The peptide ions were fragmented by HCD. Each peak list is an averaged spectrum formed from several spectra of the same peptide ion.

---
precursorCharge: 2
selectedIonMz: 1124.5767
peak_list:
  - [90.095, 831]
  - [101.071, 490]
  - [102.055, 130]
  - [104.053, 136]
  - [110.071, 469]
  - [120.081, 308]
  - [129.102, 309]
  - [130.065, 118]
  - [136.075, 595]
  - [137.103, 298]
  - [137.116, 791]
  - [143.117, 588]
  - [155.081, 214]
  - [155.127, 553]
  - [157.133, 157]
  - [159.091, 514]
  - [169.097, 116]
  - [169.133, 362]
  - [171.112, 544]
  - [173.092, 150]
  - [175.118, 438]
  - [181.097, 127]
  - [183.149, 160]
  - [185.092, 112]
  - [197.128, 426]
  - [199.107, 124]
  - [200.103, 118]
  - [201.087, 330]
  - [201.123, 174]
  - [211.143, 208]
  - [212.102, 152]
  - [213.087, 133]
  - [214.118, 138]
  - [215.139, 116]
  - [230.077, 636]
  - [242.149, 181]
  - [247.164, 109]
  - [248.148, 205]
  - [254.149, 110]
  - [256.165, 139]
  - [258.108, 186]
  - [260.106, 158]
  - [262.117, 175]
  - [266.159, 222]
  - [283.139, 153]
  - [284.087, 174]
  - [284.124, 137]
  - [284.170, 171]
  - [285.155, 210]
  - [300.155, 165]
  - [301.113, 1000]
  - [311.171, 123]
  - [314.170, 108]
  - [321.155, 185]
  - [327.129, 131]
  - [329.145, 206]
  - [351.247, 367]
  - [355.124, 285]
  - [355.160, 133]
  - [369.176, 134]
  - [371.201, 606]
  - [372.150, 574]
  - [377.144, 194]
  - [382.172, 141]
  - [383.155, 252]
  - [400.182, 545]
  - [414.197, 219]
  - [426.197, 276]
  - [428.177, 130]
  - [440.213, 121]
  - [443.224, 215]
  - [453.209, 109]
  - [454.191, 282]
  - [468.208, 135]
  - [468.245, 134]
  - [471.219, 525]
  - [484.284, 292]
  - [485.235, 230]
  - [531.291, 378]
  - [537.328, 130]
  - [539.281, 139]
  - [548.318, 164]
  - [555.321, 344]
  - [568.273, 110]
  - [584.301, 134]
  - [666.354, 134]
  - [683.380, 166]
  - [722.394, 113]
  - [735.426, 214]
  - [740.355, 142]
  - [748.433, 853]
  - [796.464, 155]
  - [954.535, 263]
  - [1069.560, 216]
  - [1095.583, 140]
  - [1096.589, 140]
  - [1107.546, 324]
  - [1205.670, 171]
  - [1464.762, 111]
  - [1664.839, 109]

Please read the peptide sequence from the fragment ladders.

The 2+ precursor ion, m/z 1124.5767, has neutral mass 2247.139 Da.

y ladder, starting at 19.018 for water plus a proton, read from the C-terminus:
y1 155.127: +136.109 = K(+8.01)
y2 284.170: +129.043 = E
y3 371.201: +87.031 = S
y4 484.284: +113.083 = L/I
y5 555.321: +71.037 = A
y6 683.380: +128.059 = Q
y7 796.464: +113.084 = L/I
y9 954.535: +158.071 = a gap (could be A + S, or G + T, in either order)
y10 1069.560: +115.025 = D
y11 1205.670: +136.110 = K(+8.01)
y13 1464.762: +259.092 = a gap (could be C + R, or M + Q, in either order)
y15 1664.839: +200.077 = a gap (could be A + E, or C + P, in either order)
From: last y ion; to: whole peptide (MH+); difference: 583.31 = residues not identified by this step

b series | from N-terminus | start H+ (1.007):
b2 171.112: +170.105 = a gap (could be A + V, or G + L/I, in either order)
b3 285.155: +114.043 = N
b4 400.182: +115.027 = D
b5 471.219: +71.037 = A
b6 584.301: +113.082 = L/I

So far the sequence reads (170.105 Da)NDAL(200.077 Da)(259.092 Da)K[+8.0142]D(158.071 Da)LQALSEK[+8.0142], with masses in place of the unread parts. Any L could be I.

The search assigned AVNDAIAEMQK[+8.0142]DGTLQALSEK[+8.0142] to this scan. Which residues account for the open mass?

AV accounts for the 170.105 gap (calc. 170.106).
AE accounts for the 200.077 gap (calc. 200.080).
MQ accounts for the 259.092 gap (calc. 259.099).
GT accounts for the 158.071 gap (calc. 158.069).
The whole peptide comes to 2247.139 Da, against 2247.139 measured.

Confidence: firm, 99%
Fragment annotation: y1+ at 155.127, y2+ at 284.170, y3+ at 371.201, y4+ at 484.284, y5+ at 555.321, y6+ at 683.380, y7+ at 796.464, y9+ at 954.535, y10+ at 1069.560, y11+ at 1205.670, y13+ at 1464.762, y15+ at 1664.839, b2+ at 171.112, b3+ at 285.155, b4+ at 400.182, b5+ at 471.219, b6+ at 584.301, y1-H2O+ at 137.116, y2-H2O+ at 266.159, y6-NH3+ at 666.354, b4-H2O+ at 382.172, b4-NH3+ at 383.155, b5-H2O+ at 453.209, b5-NH3+ at 454.191, a2+ at 143.117, a5+ at 443.224, int. AIA at 256.165, int. DAI at 300.155, int. NDA at 301.113, int. IAE at 314.170, int. VND at 329.145, int. NDAI at 414.197, Imm-Q at 101.071, Imm-E at 102.055, Imm-M at 104.053